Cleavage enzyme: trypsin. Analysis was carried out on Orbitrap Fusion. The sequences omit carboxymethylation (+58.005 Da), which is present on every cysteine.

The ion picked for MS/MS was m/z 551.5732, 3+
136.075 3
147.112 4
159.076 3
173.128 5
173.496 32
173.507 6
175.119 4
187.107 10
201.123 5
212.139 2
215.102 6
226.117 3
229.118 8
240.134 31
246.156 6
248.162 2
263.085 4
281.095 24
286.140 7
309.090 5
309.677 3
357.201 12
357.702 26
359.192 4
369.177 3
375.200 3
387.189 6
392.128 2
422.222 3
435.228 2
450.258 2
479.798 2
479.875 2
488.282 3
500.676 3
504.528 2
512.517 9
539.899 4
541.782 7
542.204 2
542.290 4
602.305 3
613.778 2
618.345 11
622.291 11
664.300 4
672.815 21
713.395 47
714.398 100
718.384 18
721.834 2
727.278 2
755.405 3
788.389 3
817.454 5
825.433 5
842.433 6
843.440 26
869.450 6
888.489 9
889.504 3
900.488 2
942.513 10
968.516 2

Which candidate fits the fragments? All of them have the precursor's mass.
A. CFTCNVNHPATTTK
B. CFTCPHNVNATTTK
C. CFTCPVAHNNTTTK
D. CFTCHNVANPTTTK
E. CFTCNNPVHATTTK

Best fit: A
The b and y ion matches total 13 for A, 7 for B, 7 for C, 7 for D and 8 for E.

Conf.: 99%
Peak annotations:
| m/z | ion |
|---|---|
| 281.095 | a2 |
| 672.815 | y12++ |
| 618.345 | y6 |
| 622.291 | y11++ |
| 541.782 | y10++ |
| 869.450 | y8 |
| 309.090 | b2 |
| 664.300 | y12-NH3++ |
| 147.112 | y1 |
| 755.405 | y7 |
| 309.677 | y6++ |
| 613.778 | y11-NH3++ |
| 450.258 | y4 |
| 392.128 | b3-H2O |
| 248.162 | y2 |
| 435.228 | y8++ |
| 968.516 | y9 |
Looks chimeric with: GTVEPQLEAR [z=2] - b2 159.076, y1 175.119, y2 246.156, y3 375.200, b4 387.189, y4 488.282, y6 713.395, y7 842.433